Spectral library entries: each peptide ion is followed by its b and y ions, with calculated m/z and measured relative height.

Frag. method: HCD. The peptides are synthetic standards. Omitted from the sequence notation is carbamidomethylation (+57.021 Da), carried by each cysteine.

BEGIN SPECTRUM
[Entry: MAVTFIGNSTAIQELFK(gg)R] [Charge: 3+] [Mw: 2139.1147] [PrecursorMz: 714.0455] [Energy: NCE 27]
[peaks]
1) m/z=175.119; int=21; assignment=y1
2) m/z=203.085; int=100; assignment=b2
3) m/z=302.153; int=43; assignment=b3
4) m/z=339.208; int=2; assignment=y4^2+
5) m/z=403.201; int=23; assignment=b4
6) m/z=403.730; int=1; assignment=y5^2+
7) m/z=417.257; int=20; assignment=y2
8) m/z=467.759; int=6; assignment=y6^2+
9) m/z=524.301; int=7; assignment=y7^2+
10) m/z=550.269; int=13; assignment=b5
11) m/z=559.819; int=2; assignment=y8^2+
12) m/z=564.325; int=42; assignment=y3
13) m/z=610.343; int=3; assignment=y9^2+
14) m/z=653.859; int=7; assignment=y10^2+
15) m/z=663.353; int=10; assignment=b6
16) m/z=677.409; int=32; assignment=y4
17) m/z=710.881; int=11; assignment=y11^2+
18) m/z=720.375; int=3; assignment=b7
19) m/z=739.392; int=65; assignment=y12^2+
20) m/z=795.934; int=65; assignment=y13^2+
21) m/z=806.452; int=45; assignment=y5
22) m/z=834.418; int=2; assignment=b8
23) m/z=869.468; int=48; assignment=y14^2+
24) m/z=919.992; int=58; assignment=y15^2+
25) m/z=934.510; int=63; assignment=y6
26) m/z=969.526; int=22; assignment=y16^2+
27) m/z=1005.044; int=7; assignment=y17^2+
28) m/z=1022.498; int=1; assignment=b10
29) m/z=1047.595; int=25; assignment=y7
30) m/z=1093.535; int=5; assignment=b11
31) m/z=1118.632; int=18; assignment=y8
32) m/z=1206.619; int=1; assignment=b12
33) m/z=1219.679; int=11; assignment=y9
34) m/z=1306.711; int=8; assignment=y10
35) m/z=1420.754; int=3; assignment=y11
36) m/z=1477.776; int=10; assignment=y12
37) m/z=1590.860; int=2; assignment=y13
END SPECTRUM

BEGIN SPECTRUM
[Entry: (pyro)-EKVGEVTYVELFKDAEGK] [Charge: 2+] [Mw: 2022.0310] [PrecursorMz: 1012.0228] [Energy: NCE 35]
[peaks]
1) m/z=147.113; int=15; assignment=y1
2) m/z=204.134; int=59; assignment=y2
3) m/z=240.134; int=94; assignment=b2
4) m/z=333.177; int=24; assignment=y3
5) m/z=339.203; int=100; assignment=b3
6) m/z=396.224; int=30; assignment=b4
7) m/z=404.214; int=56; assignment=y4
8) m/z=519.241; int=68; assignment=y5
9) m/z=525.267; int=62; assignment=b5
10) m/z=615.324; int=11; assignment=b11^2+
11) m/z=624.335; int=41; assignment=b6
12) m/z=647.336; int=77; assignment=y6
13) m/z=649.835; int=3; assignment=y11^2+
14) m/z=700.359; int=3; assignment=y12^2+
15) m/z=725.383; int=13; assignment=b7
16) m/z=749.893; int=4; assignment=y13^2+
17) m/z=794.404; int=58; assignment=y7
18) m/z=810.419; int=6; assignment=b14^2+
19) m/z=842.925; int=5; assignment=y15^2+
20) m/z=888.446; int=14; assignment=b8
21) m/z=892.459; int=5; assignment=y16^2+
22) m/z=907.488; int=40; assignment=y8
23) m/z=987.515; int=7; assignment=b9
24) m/z=1036.531; int=48; assignment=y9
25) m/z=1116.557; int=10; assignment=b10
26) m/z=1135.599; int=47; assignment=y10
27) m/z=1229.641; int=4; assignment=b11
28) m/z=1298.663; int=42; assignment=y11
29) m/z=1399.710; int=59; assignment=y12
30) m/z=1498.779; int=24; assignment=y13
31) m/z=1619.832; int=6; assignment=b14
32) m/z=1627.821; int=2; assignment=y14
33) m/z=1684.843; int=8; assignment=y15
34) m/z=1690.869; int=3; assignment=b15
END SPECTRUM

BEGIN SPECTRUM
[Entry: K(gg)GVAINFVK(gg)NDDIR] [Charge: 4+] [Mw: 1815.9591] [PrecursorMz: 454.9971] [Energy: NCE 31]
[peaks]
1) m/z=175.119; int=17; assignment=y1
2) m/z=235.640; int=2; assignment=b4^2+
3) m/z=288.203; int=100; assignment=y2
4) m/z=300.167; int=27; assignment=b2
5) m/z=399.235; int=47; assignment=b3
6) m/z=403.230; int=20; assignment=y3
7) m/z=437.723; int=27; assignment=y6^2+
8) m/z=470.272; int=100; assignment=b4
9) m/z=472.272; int=4; assignment=b8^2+
10) m/z=487.257; int=27; assignment=y7^2+
11) m/z=506.607; int=2; assignment=y12^3+
12) m/z=518.257; int=16; assignment=y4
13) m/z=560.791; int=25; assignment=y8^2+
14) m/z=583.356; int=27; assignment=b5
15) m/z=617.812; int=12; assignment=y9^2+
16) m/z=632.300; int=70; assignment=y5
17) m/z=697.399; int=17; assignment=b6
18) m/z=844.468; int=4; assignment=b7
19) m/z=874.438; int=59; assignment=y6
20) m/z=973.506; int=24; assignment=y7
21) m/z=1120.575; int=5; assignment=y8
22) m/z=1234.617; int=3; assignment=y9
END SPECTRUM

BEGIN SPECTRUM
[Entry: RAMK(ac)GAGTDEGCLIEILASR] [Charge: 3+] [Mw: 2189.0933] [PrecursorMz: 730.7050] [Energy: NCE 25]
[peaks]
1) m/z=262.151; int=12; assignment=y2
2) m/z=333.188; int=37; assignment=y3
3) m/z=359.186; int=8; assignment=b3
4) m/z=446.272; int=34; assignment=y4
5) m/z=530.248; int=11; assignment=b10^2+
6) m/z=537.802; int=12; assignment=y9^2+
7) m/z=559.356; int=35; assignment=y5
8) m/z=566.313; int=6; assignment=y10^2+
9) m/z=638.774; int=36; assignment=b12^2+
10) m/z=657.350; int=27; assignment=b6
11) m/z=688.399; int=100; assignment=y6
12) m/z=695.316; int=42; assignment=b13^2+
13) m/z=751.858; int=33; assignment=b14^2+
14) m/z=801.483; int=78; assignment=y7
15) m/z=816.379; int=57; assignment=b15^2+
16) m/z=872.921; int=21; assignment=b16^2+
17) m/z=914.567; int=30; assignment=y8
18) m/z=930.446; int=12; assignment=b9
19) m/z=1059.489; int=8; assignment=b10
20) m/z=1074.598; int=10; assignment=y9
21) m/z=1131.619; int=11; assignment=y10
22) m/z=1276.541; int=26; assignment=b12
23) m/z=1389.625; int=24; assignment=b13
END SPECTRUM

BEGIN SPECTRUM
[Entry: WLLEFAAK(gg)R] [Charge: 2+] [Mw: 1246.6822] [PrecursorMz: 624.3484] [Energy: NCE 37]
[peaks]
1) m/z=175.119; int=21; assignment=y1
2) m/z=300.171; int=28; assignment=b2
3) m/z=413.255; int=3; assignment=b3
4) m/z=417.257; int=4; assignment=y2
5) m/z=488.294; int=12; assignment=y3
6) m/z=542.297; int=4; assignment=b4
7) m/z=559.331; int=25; assignment=y4
8) m/z=689.366; int=4; assignment=b5
9) m/z=706.399; int=51; assignment=y5
10) m/z=835.442; int=52; assignment=y6
11) m/z=948.526; int=100; assignment=y7
12) m/z=1061.610; int=20; assignment=y8
END SPECTRUM

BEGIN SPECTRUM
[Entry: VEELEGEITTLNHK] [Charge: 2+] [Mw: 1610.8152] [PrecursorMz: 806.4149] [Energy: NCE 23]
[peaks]
1) m/z=147.113; int=7; assignment=y1
2) m/z=229.118; int=38; assignment=b2
3) m/z=284.172; int=11; assignment=y2
4) m/z=358.161; int=57; assignment=b3
5) m/z=398.215; int=19; assignment=y3
6) m/z=471.245; int=28; assignment=b4
7) m/z=511.299; int=10; assignment=y4
8) m/z=571.296; int=5; assignment=y10^2+
9) m/z=600.288; int=31; assignment=b5
10) m/z=612.346; int=23; assignment=y5
11) m/z=627.838; int=26; assignment=y11^2+
12) m/z=657.309; int=7; assignment=b6
13) m/z=692.359; int=66; assignment=y12^2+
14) m/z=713.394; int=44; assignment=y6
15) m/z=733.362; int=3; assignment=b13^2+
16) m/z=756.881; int=24; assignment=y13^2+
17) m/z=786.352; int=20; assignment=b7
18) m/z=826.478; int=32; assignment=y7
19) m/z=899.436; int=20; assignment=b8
20) m/z=955.521; int=16; assignment=y8
21) m/z=1000.483; int=4; assignment=b9
22) m/z=1012.542; int=100; assignment=y9
23) m/z=1141.585; int=63; assignment=y10
24) m/z=1254.669; int=18; assignment=y11
25) m/z=1383.711; int=13; assignment=y12
26) m/z=1465.717; int=3; assignment=b13
END SPECTRUM

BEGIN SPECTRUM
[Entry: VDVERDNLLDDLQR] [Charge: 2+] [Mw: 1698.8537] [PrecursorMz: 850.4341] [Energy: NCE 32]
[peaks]
1) m/z=175.119; int=20; assignment=y1
2) m/z=215.103; int=4; assignment=b2
3) m/z=303.178; int=3; assignment=y2
4) m/z=314.171; int=2; assignment=b3
5) m/z=416.262; int=38; assignment=y3
6) m/z=531.289; int=36; assignment=y4
7) m/z=585.293; int=2; assignment=b10^2+
8) m/z=629.331; int=16; assignment=y10^2+
9) m/z=642.807; int=2; assignment=b11^2+
10) m/z=646.315; int=5; assignment=y5
11) m/z=714.342; int=10; assignment=b6
12) m/z=743.386; int=100; assignment=y12^2+
13) m/z=759.400; int=7; assignment=y6
14) m/z=872.484; int=4; assignment=y7
15) m/z=941.469; int=5; assignment=b8
16) m/z=986.527; int=11; assignment=y8
17) m/z=1054.553; int=3; assignment=b9
18) m/z=1101.553; int=10; assignment=y9
19) m/z=1169.580; int=27; assignment=b10
20) m/z=1284.607; int=29; assignment=b11
21) m/z=1397.691; int=3; assignment=b12
22) m/z=1525.749; int=5; assignment=b13
END SPECTRUM

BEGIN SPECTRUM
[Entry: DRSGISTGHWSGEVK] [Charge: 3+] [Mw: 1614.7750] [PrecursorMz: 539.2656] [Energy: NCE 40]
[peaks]
1) m/z=147.113; int=83; assignment=y1
2) m/z=246.181; int=54; assignment=y2
3) m/z=272.135; int=5; assignment=b2
4) m/z=359.167; int=3; assignment=b3
5) m/z=416.189; int=15; assignment=b4
6) m/z=421.711; int=9; assignment=y7^2+
7) m/z=432.245; int=9; assignment=y4
8) m/z=456.220; int=45; assignment=b9^2+
9) m/z=519.277; int=36; assignment=y5
10) m/z=529.273; int=23; assignment=b5
11) m/z=549.260; int=18; assignment=b10^2+
12) m/z=592.776; int=19; assignment=b11^2+
13) m/z=616.305; int=14; assignment=b6
14) m/z=621.286; int=30; assignment=b12^2+
15) m/z=685.808; int=20; assignment=b13^2+
16) m/z=705.357; int=31; assignment=y6
17) m/z=717.353; int=10; assignment=b7
18) m/z=774.374; int=100; assignment=b8
19) m/z=842.416; int=3; assignment=y7
20) m/z=899.437; int=4; assignment=y8
21) m/z=911.433; int=47; assignment=b9
END SPECTRUM

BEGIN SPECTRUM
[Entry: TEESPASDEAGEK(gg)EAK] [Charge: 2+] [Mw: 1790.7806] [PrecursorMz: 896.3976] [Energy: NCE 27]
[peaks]
1) m/z=147.113; int=3; assignment=y1
2) m/z=218.150; int=7; assignment=y2
3) m/z=231.098; int=39; assignment=b2
4) m/z=347.193; int=4; assignment=y3
5) m/z=360.140; int=19; assignment=b3
6) m/z=447.172; int=24; assignment=b4
7) m/z=544.225; int=2; assignment=b5
8) m/z=589.330; int=10; assignment=y4
9) m/z=615.262; int=6; assignment=b6
10) m/z=673.315; int=100; assignment=y12^2+
11) m/z=702.294; int=5; assignment=b7
12) m/z=716.831; int=40; assignment=y13^2+
13) m/z=718.373; int=3; assignment=y5
14) m/z=775.394; int=20; assignment=y6
15) m/z=781.352; int=18; assignment=y14^2+
16) m/z=817.321; int=4; assignment=b8
17) m/z=846.432; int=17; assignment=y7
18) m/z=946.364; int=4; assignment=b9
19) m/z=975.474; int=16; assignment=y8
20) m/z=1017.401; int=6; assignment=b10
21) m/z=1090.501; int=21; assignment=y9
22) m/z=1177.533; int=32; assignment=y10
23) m/z=1203.465; int=2; assignment=b12
24) m/z=1248.570; int=12; assignment=y11
25) m/z=1345.623; int=87; assignment=y12
26) m/z=1432.655; int=18; assignment=y13
27) m/z=1561.698; int=5; assignment=y14
28) m/z=1574.645; int=2; assignment=b14
END SPECTRUM

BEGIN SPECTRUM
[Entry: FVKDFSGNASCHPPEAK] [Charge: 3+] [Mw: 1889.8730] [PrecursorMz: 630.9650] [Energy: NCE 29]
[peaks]
1) m/z=147.113; int=24; assignment=y1
2) m/z=218.150; int=50; assignment=y2
3) m/z=247.144; int=18; assignment=b2
4) m/z=271.153; int=4; assignment=y5^2+
5) m/z=339.682; int=6; assignment=y6^2+
6) m/z=347.193; int=3; assignment=y3
7) m/z=375.239; int=4; assignment=b3
8) m/z=391.198; int=5; assignment=b7^2+
9) m/z=419.697; int=5; assignment=y7^2+
10) m/z=444.245; int=16; assignment=y4
11) m/z=448.219; int=7; assignment=b8^2+
12) m/z=463.213; int=4; assignment=y8^2+
13) m/z=483.738; int=3; assignment=b9^2+
14) m/z=490.266; int=14; assignment=b4
15) m/z=498.732; int=4; assignment=y9^2+
16) m/z=541.298; int=100; assignment=y5
17) m/z=555.753; int=4; assignment=y10^2+
18) m/z=584.264; int=11; assignment=y11^2+
19) m/z=627.780; int=33; assignment=y12^2+
20) m/z=637.334; int=4; assignment=b5
21) m/z=675.798; int=11; assignment=b12^2+
22) m/z=678.357; int=13; assignment=y6
23) m/z=701.314; int=32; assignment=y13^2+
24) m/z=724.366; int=4; assignment=b6
25) m/z=758.828; int=68; assignment=y14^2+
26) m/z=781.388; int=6; assignment=b7
27) m/z=822.875; int=98; assignment=y15^2+
28) m/z=837.372; int=20; assignment=b15^2+
29) m/z=838.388; int=19; assignment=y7
30) m/z=872.410; int=8; assignment=y16^2+
31) m/z=872.891; int=14; assignment=b16^2+
32) m/z=895.431; int=4; assignment=b8
33) m/z=925.420; int=17; assignment=y8
34) m/z=996.457; int=6; assignment=y9
35) m/z=1053.500; int=3; assignment=b10
36) m/z=1110.500; int=4; assignment=y10
37) m/z=1167.521; int=4; assignment=y11
38) m/z=1213.531; int=6; assignment=b11
39) m/z=1254.553; int=4; assignment=y12
40) m/z=1350.590; int=4; assignment=b12
END SPECTRUM